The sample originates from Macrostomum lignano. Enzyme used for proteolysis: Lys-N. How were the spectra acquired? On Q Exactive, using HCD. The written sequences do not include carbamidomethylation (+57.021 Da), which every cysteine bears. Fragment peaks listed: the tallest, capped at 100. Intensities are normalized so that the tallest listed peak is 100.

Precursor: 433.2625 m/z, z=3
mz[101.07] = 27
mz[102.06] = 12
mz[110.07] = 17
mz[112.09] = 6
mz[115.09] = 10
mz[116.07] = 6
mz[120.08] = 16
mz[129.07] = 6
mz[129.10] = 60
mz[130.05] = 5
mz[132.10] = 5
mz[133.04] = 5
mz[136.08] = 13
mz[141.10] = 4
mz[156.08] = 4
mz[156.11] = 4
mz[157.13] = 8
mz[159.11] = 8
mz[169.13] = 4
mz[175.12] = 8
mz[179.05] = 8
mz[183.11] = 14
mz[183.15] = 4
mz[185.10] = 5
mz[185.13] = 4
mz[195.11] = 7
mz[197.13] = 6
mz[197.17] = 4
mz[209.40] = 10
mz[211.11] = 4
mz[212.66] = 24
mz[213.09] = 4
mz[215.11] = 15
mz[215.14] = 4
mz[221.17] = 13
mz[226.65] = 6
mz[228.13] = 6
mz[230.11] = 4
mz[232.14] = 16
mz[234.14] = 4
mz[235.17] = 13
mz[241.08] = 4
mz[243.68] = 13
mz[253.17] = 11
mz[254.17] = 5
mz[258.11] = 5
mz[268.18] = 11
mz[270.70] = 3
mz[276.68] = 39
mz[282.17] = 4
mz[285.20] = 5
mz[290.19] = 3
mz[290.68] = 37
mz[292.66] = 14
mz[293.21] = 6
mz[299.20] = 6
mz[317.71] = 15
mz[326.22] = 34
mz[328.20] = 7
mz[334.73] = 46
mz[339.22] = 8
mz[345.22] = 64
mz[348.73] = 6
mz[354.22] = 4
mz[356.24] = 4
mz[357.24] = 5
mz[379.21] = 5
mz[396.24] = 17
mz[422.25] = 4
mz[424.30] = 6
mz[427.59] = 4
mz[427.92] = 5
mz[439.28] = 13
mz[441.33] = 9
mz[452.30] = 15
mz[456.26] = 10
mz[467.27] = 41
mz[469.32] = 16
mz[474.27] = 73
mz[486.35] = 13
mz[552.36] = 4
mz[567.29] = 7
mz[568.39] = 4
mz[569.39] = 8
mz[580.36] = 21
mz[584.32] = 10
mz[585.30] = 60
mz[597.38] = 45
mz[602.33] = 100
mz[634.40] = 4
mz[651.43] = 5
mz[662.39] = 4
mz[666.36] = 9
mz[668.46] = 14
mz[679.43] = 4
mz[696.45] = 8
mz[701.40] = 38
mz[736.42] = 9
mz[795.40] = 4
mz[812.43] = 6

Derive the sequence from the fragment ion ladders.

Precursor at m/z 433.2625 and 3+, hence neutral mass 1296.766 Da.

y series read C-terminus first; origin at water plus a proton (19.018):
y2 232.14: +213.12 = tentatively G + R, or N + V, order unknown
y3 345.22: +113.08 = L/I
y4 474.27: +129.05 = E
y5 602.33: +128.06 = Q
y6 701.40: +99.07 = V
What is left from the last y ion to MH+: 596.37 = a gap of unknown composition

b ladder, starting at 1.007 for a proton, read from the N-terminus:
b2 285.20: +284.19 = tentatively K + R, order unknown
b3 356.24: +71.04 = A
b4 469.32: +113.08 = L/I
b5 597.38: +128.06 = Q
b6 696.45: +99.07 = V

Result: {284.19}ALQVQEL{213.12}, incomplete where a mass is shown. Each L may be isoleucine.

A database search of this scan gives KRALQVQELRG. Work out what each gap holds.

KR accounts for the 284.19 gap (calc. 284.196).
RG accounts for the 213.12 gap (calc. 213.123).
Its calculated mass is 1296.763 Da, and the precursor gives 1296.766.

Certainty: firm
Ions assigned: [(101.07, "immonium Q"), (102.06, "immonium E"), (112.09, "immonium R-NH3"), (157.13, "int. AL-CO"), (185.13, "int. AL"), (215.11, "y_2-NH3"), (226.65, "b_4-NH3++"), (228.13, "int. QV"), (230.11, "int. QE-CO"), (232.14, "y_2"), (235.17, "b_4++"), (258.11, "int. QE"), (268.18, "b_2-NH3"), (285.20, "b_2"), (290.19, "b_5-H2O++"), (290.68, "b_5-NH3++"), (292.66, "y_5-H2O++"), (299.20, "b_5++"), (328.20, "y_3-NH3"), (339.22, "b_3-NH3"), (345.22, "y_3"), (348.73, "b_6++"), (356.24, "b_3"), (427.59, "precursor-NH3+++"), (427.92, "precursor-NH3+++ isotope"), (441.33, "a_4"), (452.30, "b_4-NH3"), (456.26, "y_4-H2O"), (469.32, "b_4"), (474.27, "y_4"), (569.39, "a_5"), (580.36, "b_5-NH3"), (584.32, "y_5-H2O"), (585.30, "y_5-NH3"), (597.38, "b_5"), (602.33, "y_5"), (668.46, "a_6"), (679.43, "b_6-NH3"), (696.45, "b_6"), (701.40, "y_6"), (812.43, "y_7-NH3")]